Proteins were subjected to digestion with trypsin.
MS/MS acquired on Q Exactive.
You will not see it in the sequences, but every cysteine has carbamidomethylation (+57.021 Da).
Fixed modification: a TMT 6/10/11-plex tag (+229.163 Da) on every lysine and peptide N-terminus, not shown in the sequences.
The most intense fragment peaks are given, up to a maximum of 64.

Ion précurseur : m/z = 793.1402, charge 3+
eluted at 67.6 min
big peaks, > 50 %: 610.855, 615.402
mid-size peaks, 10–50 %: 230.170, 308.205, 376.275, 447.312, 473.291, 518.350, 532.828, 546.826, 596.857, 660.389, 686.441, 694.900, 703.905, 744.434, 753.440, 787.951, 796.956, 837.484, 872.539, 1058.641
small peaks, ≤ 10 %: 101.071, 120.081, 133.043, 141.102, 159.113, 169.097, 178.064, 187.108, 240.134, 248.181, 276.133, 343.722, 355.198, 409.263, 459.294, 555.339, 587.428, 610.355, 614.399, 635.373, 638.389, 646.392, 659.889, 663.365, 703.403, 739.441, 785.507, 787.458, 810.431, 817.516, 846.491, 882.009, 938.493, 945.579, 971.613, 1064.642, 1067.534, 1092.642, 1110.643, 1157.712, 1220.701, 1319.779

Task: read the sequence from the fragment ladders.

Precursor neutral mass is 2376.399 Da (m/z 793.1402, charge state 3+).

y ladder from the C-terminus, baseline water + proton = 19.018:
y1 376.275: +357.257 = K(+229.16)
y2 447.312: +71.037 = A
y3 518.350: +71.038 = A
y4 615.402: +97.052 = P
y5 686.441: +71.039 = A
y6 785.507: +99.066 = V
y7 872.539: +87.032 = S
y8 971.613: +99.074 = V
y9 1058.641: +87.028 = S
y10 1157.712: +99.071 = V
Subtract the last y ion from the whole peptide (MH+): 1219.69 = residues left unassigned

b ladder from the N-terminus, baseline proton = 1.007:
b1 587.428: +586.421 = K(+229.16) with the terminal +229.16
b3 817.516: +230.088 = a gap consistent with E + T
b4 945.579: +128.063 = Q
b5 1092.642: +147.063 = F
b6 1220.701: +128.059 = Q
b7 1319.779: +99.078 = V

These steps get as far as K<gap 230.088>QFQVSVSVAPAAK, leaving the gaps open.

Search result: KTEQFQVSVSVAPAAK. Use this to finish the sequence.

230.088: TE, 230.090 by calculation
Whole peptide: calculated 2376.399 Da, measured 2376.399.

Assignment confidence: 99%
What each peak is: 376.275 (y(1)), 447.312 (y(2)), 518.350 (y(3)), 615.402 (y(4)), 308.205 (y(4)^2), 686.441 (y(5)), 343.722 (y(5)^2), 785.507 (y(6)), 872.539 (y(7)), 971.613 (y(8)), 1058.641 (y(9)), 1157.712 (y(10)), 587.428 (b(1)), 817.516 (b(3)), 409.263 (b(3)^2), 945.579 (b(4)), 473.291 (b(4)^2), 1092.642 (b(5)), 546.826 (b(5)^2), 1220.701 (b(6)), 610.855 (b(6)^2), 1319.779 (b(7)), 660.389 (b(7)^2), 703.905 (b(8)^2), 753.440 (b(9)^2), 796.956 (b(10)^2), 846.491 (b(11)^2), 882.009 (b(12)^2), 694.900 (b(8)-H2O^2), 744.434 (b(9)-H2O^2), 787.951 (b(10)-H2O^2), 837.484 (b(11)-H2O^2), 1064.642 (a(5)), 787.458 (precursor-NH3^3), 141.102 (internal-AP-CO), 159.113 (internal-VS-CO), 169.097 (internal-AP), 187.108 (internal-VS), 240.134 (internal-APA), 276.133 (internal-QF), 355.198 (internal-SVAP), 101.071 (imm Q), 120.081 (imm F), 230.170 (cleaved tag)